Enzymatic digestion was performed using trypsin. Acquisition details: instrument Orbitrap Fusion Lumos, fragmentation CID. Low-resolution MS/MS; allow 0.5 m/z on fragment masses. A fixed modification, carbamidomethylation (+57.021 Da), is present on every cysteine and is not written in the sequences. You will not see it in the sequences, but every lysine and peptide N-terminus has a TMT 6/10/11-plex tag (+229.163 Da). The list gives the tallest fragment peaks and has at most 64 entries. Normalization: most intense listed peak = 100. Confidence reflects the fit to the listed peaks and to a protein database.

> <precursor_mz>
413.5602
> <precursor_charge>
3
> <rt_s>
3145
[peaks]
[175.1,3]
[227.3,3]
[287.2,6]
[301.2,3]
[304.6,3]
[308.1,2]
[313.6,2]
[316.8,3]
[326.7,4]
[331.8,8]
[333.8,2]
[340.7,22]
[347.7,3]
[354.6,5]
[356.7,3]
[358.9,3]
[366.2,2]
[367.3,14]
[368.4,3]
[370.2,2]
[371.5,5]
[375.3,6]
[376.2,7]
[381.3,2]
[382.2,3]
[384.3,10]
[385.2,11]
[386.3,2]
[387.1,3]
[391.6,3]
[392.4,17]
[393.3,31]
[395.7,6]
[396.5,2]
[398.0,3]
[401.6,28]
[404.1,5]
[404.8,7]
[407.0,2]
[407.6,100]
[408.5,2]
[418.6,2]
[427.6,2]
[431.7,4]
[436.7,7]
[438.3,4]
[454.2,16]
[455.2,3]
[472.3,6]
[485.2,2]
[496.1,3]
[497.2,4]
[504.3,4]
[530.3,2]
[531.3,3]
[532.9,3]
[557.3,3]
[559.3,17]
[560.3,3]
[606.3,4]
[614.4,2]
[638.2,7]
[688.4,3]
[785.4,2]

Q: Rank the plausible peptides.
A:
1. HSPESSPIR - near certain

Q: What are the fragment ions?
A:
ion	m/z
y1	175.1
y3	385.2
y4	472.3
y5	559.3
y6	688.4
y7	785.4
y7²⁺	393.3
y8²⁺	436.7
b1	367.3
b2	454.2
b4²⁺	340.7
b5²⁺ or y7-H2O²⁺	384.3
parent-H2O³⁺	407.6
b1 iso1	368.4
y3 iso1	386.3
y5 iso1	560.3

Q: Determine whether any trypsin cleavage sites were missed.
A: No missed cleavages.

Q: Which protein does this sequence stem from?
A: Carboxylic ester hydrolase (Ces2b, Q4QR68), residues 28 to 36; the same sequence is also encoded elsewhere (other genes: 2).

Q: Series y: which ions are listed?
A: y1, y3, y4, y5, y6, y7 and y8.